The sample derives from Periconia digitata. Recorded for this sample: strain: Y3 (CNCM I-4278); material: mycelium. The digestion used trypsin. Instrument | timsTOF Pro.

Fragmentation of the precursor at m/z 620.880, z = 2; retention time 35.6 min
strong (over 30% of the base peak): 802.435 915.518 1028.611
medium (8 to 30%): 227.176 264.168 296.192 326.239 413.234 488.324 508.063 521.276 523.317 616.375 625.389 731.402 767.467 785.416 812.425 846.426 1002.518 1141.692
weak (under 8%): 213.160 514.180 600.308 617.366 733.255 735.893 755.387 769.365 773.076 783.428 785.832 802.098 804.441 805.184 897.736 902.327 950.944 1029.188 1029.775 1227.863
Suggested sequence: VLLLADQLISR
Match probability: 99%
Formula: C56H101N15O16
Monoisotopic mass: 1239.7551 Da
From protein: non-specific serine/threonine protein kinase (PDIGIT_LOCUS10061, A0A9W4UJ77)
Residues: 108-118
Observed mass: 1239.745 Da
Peptide ends: one end was not made by the enzyme
Order not shown by the fragments: L8-R11
Fragment matches: 213.160 [b(2)], 227.176 [internal-LL], 326.239 [b(3)], 488.324 [y(4)], 616.375 [y(5)], 625.389 [b(6)], 731.402 [y(6)], 785.416 [y(7)-NH3], 802.435 [y(7)], 915.518 [y(8)], 1028.611 [y(9)], 1141.692 [y(10)]